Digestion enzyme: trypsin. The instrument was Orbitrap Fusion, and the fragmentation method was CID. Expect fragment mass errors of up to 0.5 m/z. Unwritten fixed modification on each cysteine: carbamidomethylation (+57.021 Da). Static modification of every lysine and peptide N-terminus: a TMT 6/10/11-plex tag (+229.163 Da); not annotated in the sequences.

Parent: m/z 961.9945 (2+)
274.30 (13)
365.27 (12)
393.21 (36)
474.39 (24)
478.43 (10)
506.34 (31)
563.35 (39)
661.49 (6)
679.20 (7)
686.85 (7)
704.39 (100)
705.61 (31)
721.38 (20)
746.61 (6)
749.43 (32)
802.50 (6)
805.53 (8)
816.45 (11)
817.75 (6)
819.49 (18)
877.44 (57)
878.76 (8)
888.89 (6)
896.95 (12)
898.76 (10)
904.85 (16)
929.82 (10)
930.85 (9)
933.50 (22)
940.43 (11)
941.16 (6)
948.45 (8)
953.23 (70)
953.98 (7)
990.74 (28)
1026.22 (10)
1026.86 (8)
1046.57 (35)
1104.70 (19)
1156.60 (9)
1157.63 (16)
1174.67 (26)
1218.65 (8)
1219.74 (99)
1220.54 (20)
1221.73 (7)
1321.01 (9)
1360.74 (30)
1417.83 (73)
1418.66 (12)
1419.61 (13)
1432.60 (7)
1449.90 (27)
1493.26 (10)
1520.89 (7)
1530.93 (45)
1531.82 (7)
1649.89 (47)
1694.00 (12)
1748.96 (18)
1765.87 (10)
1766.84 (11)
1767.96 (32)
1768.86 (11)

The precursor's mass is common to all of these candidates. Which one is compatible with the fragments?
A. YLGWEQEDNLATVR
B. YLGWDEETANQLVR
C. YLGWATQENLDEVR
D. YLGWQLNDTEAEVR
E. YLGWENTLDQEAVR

Option D. How many b and y ions match? 12 for A, 12 for B, 12 for C, 23 for D and 14 for E.

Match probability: 0.99
Matched peaks:
mz,ion
704.39,y6
1219.74,b8
1417.83,y12
953.23,prec-H2O++
877.44,b5
1649.89,b12
1530.93,y13
563.35,b3
393.21,b1
1046.57,y9
749.43,b4
506.34,b2
1360.74,y11
990.74,b6
1449.90,b10
1174.67,y10
474.39,y4
933.50,y8
1220.54,b8 isotope
1104.70,b7
1748.96,b13
819.49,y7
1157.63,y10-NH3
274.30,y2
365.27,a1
1418.66,y12 isotope
478.43,a2
1156.60,y10-H2O
1520.89,b11
1531.82,y13 isotope
802.50,y7-NH3